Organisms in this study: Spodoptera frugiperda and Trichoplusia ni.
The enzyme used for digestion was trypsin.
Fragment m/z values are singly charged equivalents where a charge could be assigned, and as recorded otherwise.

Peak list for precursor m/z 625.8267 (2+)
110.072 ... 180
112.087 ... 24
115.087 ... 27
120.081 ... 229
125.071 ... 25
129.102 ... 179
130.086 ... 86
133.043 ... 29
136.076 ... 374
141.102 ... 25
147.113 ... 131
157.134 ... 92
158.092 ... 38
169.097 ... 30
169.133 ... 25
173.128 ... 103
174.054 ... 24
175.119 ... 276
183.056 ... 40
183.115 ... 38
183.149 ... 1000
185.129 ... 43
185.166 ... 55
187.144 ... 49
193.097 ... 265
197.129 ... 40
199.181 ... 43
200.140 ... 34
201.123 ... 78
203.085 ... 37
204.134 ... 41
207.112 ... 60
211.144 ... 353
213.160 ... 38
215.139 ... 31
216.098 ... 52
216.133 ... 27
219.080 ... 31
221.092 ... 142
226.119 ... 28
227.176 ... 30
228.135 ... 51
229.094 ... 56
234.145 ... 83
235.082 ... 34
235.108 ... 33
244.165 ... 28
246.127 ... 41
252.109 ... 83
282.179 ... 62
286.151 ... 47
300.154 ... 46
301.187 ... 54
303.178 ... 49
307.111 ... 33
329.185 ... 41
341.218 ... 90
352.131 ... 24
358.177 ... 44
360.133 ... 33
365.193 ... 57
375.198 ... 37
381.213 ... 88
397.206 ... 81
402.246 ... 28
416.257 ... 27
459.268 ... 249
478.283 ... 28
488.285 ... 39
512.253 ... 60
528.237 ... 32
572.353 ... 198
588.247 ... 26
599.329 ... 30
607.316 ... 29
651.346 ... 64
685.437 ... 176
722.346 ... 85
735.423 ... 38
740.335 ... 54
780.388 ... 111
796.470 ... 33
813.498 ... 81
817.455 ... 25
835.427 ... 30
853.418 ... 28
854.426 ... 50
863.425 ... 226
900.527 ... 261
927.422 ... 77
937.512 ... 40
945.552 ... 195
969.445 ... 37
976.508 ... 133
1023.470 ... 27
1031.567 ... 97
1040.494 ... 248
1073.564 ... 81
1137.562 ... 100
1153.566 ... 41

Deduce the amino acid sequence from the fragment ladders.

The precursor ion (m/z 625.8267, charge 2+) has a neutral mass of 1249.639 Da.

y ladder as read from the C-terminus, with water plus a proton (19.018) as the base:
y1 175.119: +156.101 = R
y3 375.198: +200.079 = maybe A + E; order not shown
y4 488.285: +113.087 = L/I
y5 651.346: +163.061 = Y
y6 780.388: +129.042 = E
y7 927.422: +147.034 = M(+15.99)
y9 1137.562: +210.140 = maybe L/I + P; order not shown
Beyond the last y ion, up to the whole peptide (MH+): 113.08 = L/I

So far the sequence reads L<210.140>M(+15.99)EYL<200.079>R, with masses in place of the unread parts. Any L could be I.

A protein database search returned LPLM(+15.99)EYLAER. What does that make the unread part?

PL accounts for the 210.140 gap (calc. 210.137).
AE accounts for the 200.079 gap (calc. 200.080).
The peptide's calculated mass is 1249.638 Da.

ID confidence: firm, 99%
Peaks accounted for:
175.119 y1
375.198 y3
488.285 y4
651.346 y5
780.388 y6
927.422 y7
1137.562 y9
211.144 b2
158.092 y1-17
286.151 y2-18
863.425 y7-64
976.508 y8-64
1073.564 y9-64
183.149 a2
358.177 internal PLM(+15.99)
112.087 immonium R-17
136.076 immonium Y